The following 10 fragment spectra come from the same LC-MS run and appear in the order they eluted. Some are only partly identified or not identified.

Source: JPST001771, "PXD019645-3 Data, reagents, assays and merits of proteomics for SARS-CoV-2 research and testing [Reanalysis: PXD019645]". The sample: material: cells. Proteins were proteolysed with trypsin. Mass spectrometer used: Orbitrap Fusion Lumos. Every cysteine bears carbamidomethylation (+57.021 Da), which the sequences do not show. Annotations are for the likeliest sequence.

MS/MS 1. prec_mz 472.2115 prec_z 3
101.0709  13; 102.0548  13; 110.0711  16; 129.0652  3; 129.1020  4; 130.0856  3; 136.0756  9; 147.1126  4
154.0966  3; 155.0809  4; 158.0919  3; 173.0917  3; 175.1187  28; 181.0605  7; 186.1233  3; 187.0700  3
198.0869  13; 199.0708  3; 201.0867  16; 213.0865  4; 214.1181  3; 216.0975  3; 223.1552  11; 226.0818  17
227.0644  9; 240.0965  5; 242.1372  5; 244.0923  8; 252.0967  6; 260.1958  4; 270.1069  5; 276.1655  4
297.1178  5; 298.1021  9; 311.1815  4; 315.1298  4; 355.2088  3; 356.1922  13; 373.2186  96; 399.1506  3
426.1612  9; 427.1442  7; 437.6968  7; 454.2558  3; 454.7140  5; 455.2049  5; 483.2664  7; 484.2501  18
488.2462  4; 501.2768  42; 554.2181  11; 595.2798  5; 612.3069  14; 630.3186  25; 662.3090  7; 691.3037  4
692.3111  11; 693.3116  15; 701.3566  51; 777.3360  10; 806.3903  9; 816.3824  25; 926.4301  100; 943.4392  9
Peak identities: none made
Likeliest peptide: not identified

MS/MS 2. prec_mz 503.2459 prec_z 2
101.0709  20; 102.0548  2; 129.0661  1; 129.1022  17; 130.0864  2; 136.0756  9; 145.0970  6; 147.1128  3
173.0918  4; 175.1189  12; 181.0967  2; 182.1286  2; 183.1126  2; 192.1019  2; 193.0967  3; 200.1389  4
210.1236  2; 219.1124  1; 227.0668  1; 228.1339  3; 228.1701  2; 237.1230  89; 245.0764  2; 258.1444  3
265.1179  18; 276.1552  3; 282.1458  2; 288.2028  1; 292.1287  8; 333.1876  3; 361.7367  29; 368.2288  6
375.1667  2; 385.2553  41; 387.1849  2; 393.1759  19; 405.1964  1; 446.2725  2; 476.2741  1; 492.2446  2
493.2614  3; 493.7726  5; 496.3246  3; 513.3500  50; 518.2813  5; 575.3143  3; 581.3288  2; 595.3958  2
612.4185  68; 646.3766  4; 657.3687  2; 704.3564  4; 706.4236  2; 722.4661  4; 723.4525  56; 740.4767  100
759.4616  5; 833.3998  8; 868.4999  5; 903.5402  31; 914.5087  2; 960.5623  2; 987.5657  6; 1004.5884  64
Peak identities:
175.1189: y1
833.3998: y7
145.0970: a2
704.3564: y6
173.0918: b2
575.3143: y5
333.1876: y3
446.2725: y4
102.0548: Imm-E
Likeliest peptide: TAEEELSAR [very likely]
Matched intensity: 5%

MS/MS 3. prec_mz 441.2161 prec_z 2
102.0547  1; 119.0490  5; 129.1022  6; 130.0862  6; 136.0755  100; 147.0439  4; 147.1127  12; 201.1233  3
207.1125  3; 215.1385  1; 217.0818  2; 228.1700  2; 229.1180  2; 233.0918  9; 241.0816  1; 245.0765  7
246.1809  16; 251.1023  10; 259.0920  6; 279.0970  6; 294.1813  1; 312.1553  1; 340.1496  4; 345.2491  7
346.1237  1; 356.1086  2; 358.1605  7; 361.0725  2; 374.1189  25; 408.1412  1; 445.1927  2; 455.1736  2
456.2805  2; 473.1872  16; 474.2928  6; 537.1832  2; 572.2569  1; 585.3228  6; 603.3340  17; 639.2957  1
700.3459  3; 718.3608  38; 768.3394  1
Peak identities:
136.0755: Imm-Y
718.3608: y6
374.1189: int(DEE)
603.3340: y5
473.1872: int(DEEV)
246.1809: y2
147.1127: y1
251.1023: a2
245.0765: int(DE)
358.1605: int(EEV)
345.2491: y3
129.1022: y1-H2O
259.0920: int(EE)
130.0862: y1-NH3
585.3228: y5-H2O
279.0970: b2
474.2928: y4
340.1496: int(EEV-H2O)
201.1233: int(EV-CO)
700.3459: y6-H2O
229.1180: int(EV)
217.0818: int(DE-CO)
537.1832: b4
228.1700: y2-H2O
356.1086: int(DEE-H2O)
456.2805: y4-H2O
241.0816: int(EE-H2O)
408.1412: b3
102.0547: Imm-E
Likeliest peptide: YDEEVVK [near certain]
Matched intensity: 90%

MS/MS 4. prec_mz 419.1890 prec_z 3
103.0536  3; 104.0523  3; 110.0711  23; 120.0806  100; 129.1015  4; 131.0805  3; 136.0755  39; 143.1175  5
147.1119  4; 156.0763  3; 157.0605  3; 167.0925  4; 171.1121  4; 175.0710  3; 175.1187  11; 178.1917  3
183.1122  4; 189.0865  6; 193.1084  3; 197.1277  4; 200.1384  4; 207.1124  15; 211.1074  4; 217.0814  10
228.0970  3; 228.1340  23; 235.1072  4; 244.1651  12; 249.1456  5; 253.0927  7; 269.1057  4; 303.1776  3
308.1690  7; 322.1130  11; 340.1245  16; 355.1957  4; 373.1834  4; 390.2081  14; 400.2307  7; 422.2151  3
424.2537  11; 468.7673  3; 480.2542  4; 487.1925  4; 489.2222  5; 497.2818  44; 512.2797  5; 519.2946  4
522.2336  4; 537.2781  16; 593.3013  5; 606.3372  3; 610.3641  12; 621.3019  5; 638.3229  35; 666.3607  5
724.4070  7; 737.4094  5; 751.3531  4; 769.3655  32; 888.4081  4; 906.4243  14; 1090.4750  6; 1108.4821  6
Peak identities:
120.0806: Imm-F
638.3229: y5
769.3655: y6
110.0711: Imm-H
340.1245: int(SDH)
537.2781: y4
207.1124: a2
390.2081: y3
906.4243: y7
322.1130: int(SDH-H2O)
175.1187: y1
253.0927: int(DH)
1108.4821: y9
1090.4750: y9-H2O
621.3019: y5-NH3
751.3531: y6-H2O
373.1834: y3-NH3
269.1057: int(HM)
487.1925: b4
235.1072: b2
888.4081: y7-H2O
303.1776: y2
104.0523: Imm-M
Likeliest peptide: FSDHMTFSQR [near certain]
Matched intensity: 54%

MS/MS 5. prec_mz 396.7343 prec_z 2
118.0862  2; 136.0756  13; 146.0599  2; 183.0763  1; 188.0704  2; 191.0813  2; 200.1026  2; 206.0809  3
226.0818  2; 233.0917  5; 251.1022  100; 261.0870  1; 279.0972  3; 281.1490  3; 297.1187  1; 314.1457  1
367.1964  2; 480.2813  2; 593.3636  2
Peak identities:
136.0756: Imm-Y
367.1964: y3
480.2813: y4
200.1026: b2
593.3636: y5
183.0763: b2-NH3
Likeliest peptide: AQILGYK [very likely]
Matched intensity: 14%

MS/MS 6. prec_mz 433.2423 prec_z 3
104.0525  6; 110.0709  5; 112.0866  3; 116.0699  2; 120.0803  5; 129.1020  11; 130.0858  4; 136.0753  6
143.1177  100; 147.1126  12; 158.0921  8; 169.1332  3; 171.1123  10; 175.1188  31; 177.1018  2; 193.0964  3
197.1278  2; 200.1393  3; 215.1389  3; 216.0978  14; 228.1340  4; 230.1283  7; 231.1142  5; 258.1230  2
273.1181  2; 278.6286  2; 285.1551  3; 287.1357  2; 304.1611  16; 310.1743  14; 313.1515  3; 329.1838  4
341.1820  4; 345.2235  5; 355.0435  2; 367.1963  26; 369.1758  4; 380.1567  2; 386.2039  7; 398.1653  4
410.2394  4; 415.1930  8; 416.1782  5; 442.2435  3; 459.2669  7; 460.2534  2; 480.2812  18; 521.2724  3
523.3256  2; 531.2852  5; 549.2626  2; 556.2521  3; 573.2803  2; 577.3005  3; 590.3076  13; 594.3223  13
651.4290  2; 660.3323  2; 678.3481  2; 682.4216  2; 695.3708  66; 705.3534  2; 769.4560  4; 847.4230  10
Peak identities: none made
Likeliest peptide: no confident match

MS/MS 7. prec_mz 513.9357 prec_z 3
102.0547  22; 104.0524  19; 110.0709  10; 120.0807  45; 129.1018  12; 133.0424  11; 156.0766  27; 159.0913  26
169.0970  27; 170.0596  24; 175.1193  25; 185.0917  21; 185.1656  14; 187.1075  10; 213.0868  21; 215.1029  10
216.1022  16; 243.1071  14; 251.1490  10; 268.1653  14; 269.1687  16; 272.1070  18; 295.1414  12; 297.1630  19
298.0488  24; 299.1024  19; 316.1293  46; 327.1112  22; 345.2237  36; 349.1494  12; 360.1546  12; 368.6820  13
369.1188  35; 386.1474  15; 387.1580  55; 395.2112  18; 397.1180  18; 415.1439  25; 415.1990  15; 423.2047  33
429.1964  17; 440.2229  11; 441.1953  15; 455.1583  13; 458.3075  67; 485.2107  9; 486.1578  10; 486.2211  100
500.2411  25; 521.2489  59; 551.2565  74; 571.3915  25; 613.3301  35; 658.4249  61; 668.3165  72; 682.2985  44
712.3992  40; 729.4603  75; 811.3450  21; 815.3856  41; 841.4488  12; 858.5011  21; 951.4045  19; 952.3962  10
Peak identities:
729.4603: y7
551.2565: b5
458.3075: y4
658.4249: y6
682.2985: b6
345.2237: y3
423.2047: b4
571.3915: y5
175.1193: y1
102.0547: Imm-E
858.5011: y8
811.3450: b7
951.4045: b9-H2O
104.0524: Imm-M
952.3962: b9-NH3
110.0709: Imm-H
251.1490: b2
485.2107: b9(2+)
Likeliest peptide: HLGDQMEASLLAVR [near certain]
Matched intensity: 34%

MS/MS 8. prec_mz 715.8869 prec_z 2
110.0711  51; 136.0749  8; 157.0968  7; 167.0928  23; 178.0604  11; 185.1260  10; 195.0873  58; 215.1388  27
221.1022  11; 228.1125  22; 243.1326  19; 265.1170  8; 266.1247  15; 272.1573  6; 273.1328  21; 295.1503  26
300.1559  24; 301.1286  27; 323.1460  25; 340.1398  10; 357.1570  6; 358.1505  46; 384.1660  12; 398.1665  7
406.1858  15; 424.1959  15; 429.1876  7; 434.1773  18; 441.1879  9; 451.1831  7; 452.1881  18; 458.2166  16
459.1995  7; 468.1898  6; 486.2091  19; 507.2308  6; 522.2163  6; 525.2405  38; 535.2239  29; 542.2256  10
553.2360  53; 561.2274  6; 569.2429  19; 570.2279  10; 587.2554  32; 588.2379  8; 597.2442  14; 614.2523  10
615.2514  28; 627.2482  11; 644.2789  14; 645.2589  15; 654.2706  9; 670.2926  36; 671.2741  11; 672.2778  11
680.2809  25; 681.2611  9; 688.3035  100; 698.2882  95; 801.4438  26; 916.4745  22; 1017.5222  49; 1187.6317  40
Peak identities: none made
Likeliest peptide: none found

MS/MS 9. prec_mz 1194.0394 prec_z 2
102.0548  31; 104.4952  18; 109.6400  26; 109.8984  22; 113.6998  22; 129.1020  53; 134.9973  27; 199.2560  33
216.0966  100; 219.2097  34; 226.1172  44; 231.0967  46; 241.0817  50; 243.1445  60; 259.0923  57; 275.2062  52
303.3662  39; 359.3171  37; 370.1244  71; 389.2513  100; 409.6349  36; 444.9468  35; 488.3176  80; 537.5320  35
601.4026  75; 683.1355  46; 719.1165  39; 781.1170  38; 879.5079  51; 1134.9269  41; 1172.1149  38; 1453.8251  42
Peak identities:
216.0966: b2
389.2513: y3
488.3176: y4
601.4026: y5
129.1020: y1-H2O
275.2062: y2
879.5079: y7
102.0548: Imm-E
Likeliest peptide: NTEEEEAMMQEWFMLVNKK [very likely]
Matched intensity: 37%

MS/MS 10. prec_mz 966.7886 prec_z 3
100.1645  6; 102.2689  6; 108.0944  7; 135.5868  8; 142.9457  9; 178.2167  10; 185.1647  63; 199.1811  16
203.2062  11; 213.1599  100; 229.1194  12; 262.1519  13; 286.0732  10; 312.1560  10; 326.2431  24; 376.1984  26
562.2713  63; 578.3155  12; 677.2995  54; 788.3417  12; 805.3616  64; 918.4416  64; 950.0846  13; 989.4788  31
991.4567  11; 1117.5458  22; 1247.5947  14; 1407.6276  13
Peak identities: none made
Likeliest peptide: unidentified